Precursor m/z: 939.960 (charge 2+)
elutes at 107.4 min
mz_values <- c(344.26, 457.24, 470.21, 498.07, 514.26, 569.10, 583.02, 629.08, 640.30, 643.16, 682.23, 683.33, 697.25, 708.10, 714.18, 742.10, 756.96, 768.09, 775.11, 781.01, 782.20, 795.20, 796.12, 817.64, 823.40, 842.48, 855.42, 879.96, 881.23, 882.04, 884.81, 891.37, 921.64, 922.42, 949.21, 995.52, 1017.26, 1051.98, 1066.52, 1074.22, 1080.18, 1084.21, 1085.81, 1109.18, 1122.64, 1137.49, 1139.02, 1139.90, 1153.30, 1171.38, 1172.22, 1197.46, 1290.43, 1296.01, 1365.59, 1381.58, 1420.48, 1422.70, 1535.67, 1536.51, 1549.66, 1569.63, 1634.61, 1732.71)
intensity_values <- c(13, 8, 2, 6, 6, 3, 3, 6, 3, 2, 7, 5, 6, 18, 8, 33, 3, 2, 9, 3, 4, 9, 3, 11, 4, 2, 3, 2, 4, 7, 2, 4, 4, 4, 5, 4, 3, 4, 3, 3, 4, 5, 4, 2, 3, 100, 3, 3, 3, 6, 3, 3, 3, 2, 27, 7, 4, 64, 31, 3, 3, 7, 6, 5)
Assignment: PFVLGC(nem)PTGSSPLGMYK [secure]
Modified residues: N-ethylmaleimide on C6
Monoisotopic mass: 1877.9056 Da
Matched intensity: 73%
Backbone bonds with an ion: 12 of 16
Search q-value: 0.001
Stretches of unproven order: P7-T8, G9-S10, P12-L13, G14-M15
Annotated peaks:
344.26: b3
457.24: b4
470.21: y9++
498.07: y4
514.26: b5
708.10: y6
714.18: a6
742.10: b6
795.20: y7
796.12: y7 13C
817.64: y15++
891.37: y16++
1066.52: b10-H2O
1137.49: y11
1153.30: b11-H2O
1171.38: b11
1172.22: b11 13C
1365.59: y12
1381.58: b13
1420.48: b14-H2O
1422.70: y13
1535.67: y14
1536.51: y14 13C
1569.63: b15
1634.61: y15
1732.71: b16

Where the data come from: Proteolytic enzyme: trypsin. Spectra from Orbitrap Fusion Lumos, fragmentation method CID. Fragment tolerance: 0.5 m/z.